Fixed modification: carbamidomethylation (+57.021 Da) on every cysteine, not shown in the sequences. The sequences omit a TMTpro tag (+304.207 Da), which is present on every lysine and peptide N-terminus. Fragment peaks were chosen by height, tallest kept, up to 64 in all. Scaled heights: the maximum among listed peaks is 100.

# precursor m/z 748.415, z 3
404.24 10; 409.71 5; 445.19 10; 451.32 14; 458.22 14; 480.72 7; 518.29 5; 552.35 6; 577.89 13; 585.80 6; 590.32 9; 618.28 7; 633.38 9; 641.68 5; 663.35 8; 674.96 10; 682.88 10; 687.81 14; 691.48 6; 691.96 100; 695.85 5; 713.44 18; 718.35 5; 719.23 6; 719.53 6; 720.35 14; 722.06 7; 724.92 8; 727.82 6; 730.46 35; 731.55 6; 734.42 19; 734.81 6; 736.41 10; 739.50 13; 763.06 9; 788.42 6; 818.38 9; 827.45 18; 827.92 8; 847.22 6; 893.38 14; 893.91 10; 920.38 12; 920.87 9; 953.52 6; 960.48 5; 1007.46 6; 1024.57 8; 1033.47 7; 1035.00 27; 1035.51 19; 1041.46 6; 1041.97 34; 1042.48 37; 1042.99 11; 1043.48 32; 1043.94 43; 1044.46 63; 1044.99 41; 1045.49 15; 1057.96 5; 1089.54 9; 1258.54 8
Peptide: VADEVAAEIASGVLRPGER [high]
PTMs: only the fixed ones
Chemical formula: C90[13C]7H164N26[15N]2O32
Share of listed intensity explained: 22%
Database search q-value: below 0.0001
Species: Streptomyces formicae
Observed mass: 2242.223 Da
Fragment ions: b(1) (404.24), y(4) (458.22), y(11) 2+ (577.89), b(3) (590.32), y(12)-H2O 2+ (633.38), y(14) 2+ (713.44), b(4) (719.53), y(15) 2+ (763.06), b(5) (818.38), y(16) 2+ (827.45), b(15) 2+ (893.38), y(18) 2+ (920.38), y(9)-NH3 (953.52), b(7) (960.48), y(10)-NH3 (1024.57), b(18) 2+ (1035.00), y(10) (1041.46), b(8) (1089.54)

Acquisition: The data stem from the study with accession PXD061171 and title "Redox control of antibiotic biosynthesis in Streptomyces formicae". This sample is of Streptomyces formicae origin. Sample conditions: material: whole-cell biomass; medium: SFM agar; time: 5 days growth. Proteolysis was carried out with trypsin. Run on Orbitrap Eclipse, fragmented with CID. Fragment m/z values are accurate only to about 0.5.